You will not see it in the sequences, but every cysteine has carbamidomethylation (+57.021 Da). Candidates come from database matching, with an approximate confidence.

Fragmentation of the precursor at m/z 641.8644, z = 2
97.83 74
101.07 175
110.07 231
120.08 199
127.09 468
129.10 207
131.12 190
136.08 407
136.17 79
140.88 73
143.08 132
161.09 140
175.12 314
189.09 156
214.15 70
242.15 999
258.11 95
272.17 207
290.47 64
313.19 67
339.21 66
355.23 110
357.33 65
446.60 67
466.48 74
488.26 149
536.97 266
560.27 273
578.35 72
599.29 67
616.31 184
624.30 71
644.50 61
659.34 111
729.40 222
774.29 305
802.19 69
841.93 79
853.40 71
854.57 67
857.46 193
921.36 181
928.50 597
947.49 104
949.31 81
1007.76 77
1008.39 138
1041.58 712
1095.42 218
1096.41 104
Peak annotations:
m/z 175.12: y1
m/z 488.26: y4
m/z 616.31: y5
m/z 729.40: y6
m/z 857.46: y7
m/z 928.50: y8
m/z 1041.58: y9
m/z 242.15: b2
m/z 355.23: b3
m/z 599.29: y5-NH3
m/z 214.15: a2
m/z 313.19: int QIA
m/z 101.07: imm(Q)
Call: LQIAQLQQGQR, probability 0.99
PTMs: none
Calculated mass: 1281.7153 Da
Error: -0.8 ppm
Share of listed intensity explained: 42%
Protein match: Sensor protein kinase CarS (carS, Q9I0I2)
Protein positions: 188-198
Measured neutral mass: 1281.714 Da
Order not shown by the fragments: L1-Q2, Q8-Q10

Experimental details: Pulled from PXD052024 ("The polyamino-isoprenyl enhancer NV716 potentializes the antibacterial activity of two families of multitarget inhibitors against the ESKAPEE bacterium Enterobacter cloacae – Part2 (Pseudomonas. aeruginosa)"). Taxon: Pseudomonas aeruginosa BWHPSA046. Recorded for this sample: strain: PAO1; material: total cell lysate; extract: streptavidin enrichment of desthiobiotin-clicked proteins. The protein sample was treated with trypsin for digestion. Measurements were performed with Q Exactive Plus as the instrument. Fragment peaks have been charge-reduced to 1+ wherever their charge could be determined.